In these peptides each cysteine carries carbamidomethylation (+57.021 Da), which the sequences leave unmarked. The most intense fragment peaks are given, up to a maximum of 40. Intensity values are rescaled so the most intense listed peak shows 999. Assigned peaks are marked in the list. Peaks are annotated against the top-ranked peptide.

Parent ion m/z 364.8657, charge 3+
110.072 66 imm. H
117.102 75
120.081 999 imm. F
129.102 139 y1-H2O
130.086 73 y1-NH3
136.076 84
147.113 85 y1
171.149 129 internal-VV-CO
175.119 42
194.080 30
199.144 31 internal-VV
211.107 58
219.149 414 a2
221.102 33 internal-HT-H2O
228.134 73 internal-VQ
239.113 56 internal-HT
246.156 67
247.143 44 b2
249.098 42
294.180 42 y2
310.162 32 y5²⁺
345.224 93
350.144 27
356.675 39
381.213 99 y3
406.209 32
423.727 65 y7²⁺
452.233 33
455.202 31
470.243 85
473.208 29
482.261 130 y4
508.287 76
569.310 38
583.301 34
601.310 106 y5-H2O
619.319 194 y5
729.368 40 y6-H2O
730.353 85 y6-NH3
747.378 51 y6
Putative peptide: FVVQHTSFK - 99%
PTMs: none | Chemical formula: C52H77N13O13 | Theoretical neutral mass: 1091.5764 Da | Backbone bonds with an ion: 7 of 8 | Source protein: Sulfotransferase 1A1 (SULT1A1, P50225) | Position in protein: 222-230 | Species: Homo sapiens | Observed mass: 1091.575 Da | Order not fixed by the main ion series: F1-V2

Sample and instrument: This sample is of Homo sapiens origin. The peptide ions were fragmented by HCD.